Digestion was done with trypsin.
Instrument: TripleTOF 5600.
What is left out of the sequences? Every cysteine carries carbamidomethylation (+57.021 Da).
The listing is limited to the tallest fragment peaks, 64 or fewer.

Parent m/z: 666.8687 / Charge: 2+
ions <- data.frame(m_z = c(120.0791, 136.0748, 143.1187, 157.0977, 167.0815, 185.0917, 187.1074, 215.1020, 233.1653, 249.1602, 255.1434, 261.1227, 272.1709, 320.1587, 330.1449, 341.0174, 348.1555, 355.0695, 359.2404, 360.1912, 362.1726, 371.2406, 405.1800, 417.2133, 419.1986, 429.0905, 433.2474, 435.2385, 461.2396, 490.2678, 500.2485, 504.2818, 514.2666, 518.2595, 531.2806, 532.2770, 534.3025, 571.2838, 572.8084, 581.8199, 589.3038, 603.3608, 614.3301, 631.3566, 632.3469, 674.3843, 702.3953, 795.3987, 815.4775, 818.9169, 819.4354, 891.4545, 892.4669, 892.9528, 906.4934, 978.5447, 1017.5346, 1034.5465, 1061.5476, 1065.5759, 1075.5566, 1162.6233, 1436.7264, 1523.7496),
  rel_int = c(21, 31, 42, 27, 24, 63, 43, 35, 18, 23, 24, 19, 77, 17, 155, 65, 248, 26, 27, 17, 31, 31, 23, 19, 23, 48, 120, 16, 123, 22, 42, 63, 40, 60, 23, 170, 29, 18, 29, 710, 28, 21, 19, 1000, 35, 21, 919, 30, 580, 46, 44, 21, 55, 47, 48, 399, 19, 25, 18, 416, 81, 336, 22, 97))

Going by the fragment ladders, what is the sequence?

The 2+ precursor at m/z 666.8687 corresponds to a neutral mass of 1331.723 Da.

y ions, from the C-terminus, starting at water plus a proton (19.018):
y2 272.1709: +253.1531 = a gap that could be P + R
y3 371.2406: +99.0697 = V
y4 534.3025: +163.0619 = Y
y? 815.4775: +281.1750 = a gap, not read here
y? 978.5447: +163.0672 = Y
y? 1065.5759: +87.0312 = S
y? 1162.6233: +97.0474 = P
Mass difference, last y ion to MH+: 170.11 = a gap that could be A + V, or G + L/I

Reading from the N-terminal end, the b series starts at a proton (1.007):
b? 518.2595: +517.2522 = a gap, not read here
b? 631.3566: +113.0971 = L/I
b? 702.3953: +71.0387 = A

The complement of y 534.3025 lies 97.04 from b 702.3953: P

Combined: <gap 170.11>PSYLAPYV<gap 253.1531>. These steps give only the mass of each gap. Each L may be isoleucine.

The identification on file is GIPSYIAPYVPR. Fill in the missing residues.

170.11: GI, 170.106 by calculation
253.1531: PR, 253.154 by calculation
The whole peptide comes to 1331.724 Da, against 1331.723 measured.

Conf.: 0.99
Interpreted peaks:
136.0748 imm Y
143.1187 a2
157.0977 int PS-CO
167.0815 int PS-H2O
185.0917 int PS
255.1434 y2-NH3
261.1227 int PY
272.1709 y2
330.1449 int PSY-H2O
348.1555 int PSY
360.1912 int PYV
371.2406 y3
461.2396 int IPSY
490.2678 a5
500.2485 b5-H2O
518.2595 b5
532.2770 int PSYIA
534.3025 y4
572.8084 y10-H2O^2
581.8199 y10^2
614.3301 y5-NH3
631.3566 b6
674.3843 a7
702.3953 b7
815.4775 y7
978.5447 y8
1061.5476 b10
1065.5759 y9
1162.6233 y10